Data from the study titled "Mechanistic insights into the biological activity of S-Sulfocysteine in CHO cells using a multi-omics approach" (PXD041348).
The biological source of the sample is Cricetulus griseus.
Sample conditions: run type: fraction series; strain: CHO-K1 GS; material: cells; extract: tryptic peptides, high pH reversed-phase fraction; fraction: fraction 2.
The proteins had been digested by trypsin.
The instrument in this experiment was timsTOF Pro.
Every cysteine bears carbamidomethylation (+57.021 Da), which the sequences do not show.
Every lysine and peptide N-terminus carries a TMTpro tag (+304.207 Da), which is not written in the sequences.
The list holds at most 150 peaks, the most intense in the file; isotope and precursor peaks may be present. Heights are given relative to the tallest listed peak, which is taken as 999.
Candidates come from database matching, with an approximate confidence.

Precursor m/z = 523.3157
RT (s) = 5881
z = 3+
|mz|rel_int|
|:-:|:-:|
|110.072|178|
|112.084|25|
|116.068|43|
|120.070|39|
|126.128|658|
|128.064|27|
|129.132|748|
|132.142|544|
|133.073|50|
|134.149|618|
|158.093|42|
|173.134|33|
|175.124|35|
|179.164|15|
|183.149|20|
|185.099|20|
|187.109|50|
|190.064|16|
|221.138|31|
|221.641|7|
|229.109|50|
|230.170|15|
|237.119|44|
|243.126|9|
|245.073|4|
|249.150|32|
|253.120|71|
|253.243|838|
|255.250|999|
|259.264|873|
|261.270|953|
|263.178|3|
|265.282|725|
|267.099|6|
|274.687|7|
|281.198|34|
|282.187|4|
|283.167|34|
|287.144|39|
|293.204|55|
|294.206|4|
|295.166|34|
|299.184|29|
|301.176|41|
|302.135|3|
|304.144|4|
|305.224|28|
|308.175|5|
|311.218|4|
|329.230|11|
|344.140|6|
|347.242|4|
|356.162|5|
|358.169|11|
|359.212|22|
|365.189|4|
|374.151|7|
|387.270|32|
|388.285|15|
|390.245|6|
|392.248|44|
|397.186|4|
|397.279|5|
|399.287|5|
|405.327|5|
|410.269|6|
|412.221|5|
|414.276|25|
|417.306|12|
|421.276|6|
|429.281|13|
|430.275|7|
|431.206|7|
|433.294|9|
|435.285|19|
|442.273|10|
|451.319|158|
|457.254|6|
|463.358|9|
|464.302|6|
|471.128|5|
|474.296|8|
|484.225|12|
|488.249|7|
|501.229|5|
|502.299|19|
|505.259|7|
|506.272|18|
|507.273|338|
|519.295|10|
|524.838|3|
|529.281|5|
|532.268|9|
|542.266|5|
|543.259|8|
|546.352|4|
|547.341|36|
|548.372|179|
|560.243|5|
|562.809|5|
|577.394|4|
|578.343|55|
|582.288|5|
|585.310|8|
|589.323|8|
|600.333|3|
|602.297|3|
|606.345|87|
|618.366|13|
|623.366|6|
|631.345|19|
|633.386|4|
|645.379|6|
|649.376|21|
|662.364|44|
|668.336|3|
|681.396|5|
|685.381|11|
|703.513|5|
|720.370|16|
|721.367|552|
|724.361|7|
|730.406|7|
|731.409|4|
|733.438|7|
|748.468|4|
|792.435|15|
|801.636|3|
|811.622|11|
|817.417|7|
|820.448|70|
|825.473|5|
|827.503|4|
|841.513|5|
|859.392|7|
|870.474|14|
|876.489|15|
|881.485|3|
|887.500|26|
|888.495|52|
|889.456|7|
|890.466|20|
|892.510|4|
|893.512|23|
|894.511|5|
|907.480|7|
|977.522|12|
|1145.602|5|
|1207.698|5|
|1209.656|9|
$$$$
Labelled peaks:
126.128: reporter
129.132: reporter
132.142: reporter
134.149: reporter
274.687: y2++
392.248: b1
451.319: y1
507.273: b2
548.372: y2
578.343: a3
606.345: b3
721.367: b4
889.456: b6-H2O
Putative peptide: SDVDVSLPK, probability 90%
Mods: only the fixed ones
Mass error: +8.8 ppm
Bond coverage: 6 of 8
Observed mass: 1566.925 Da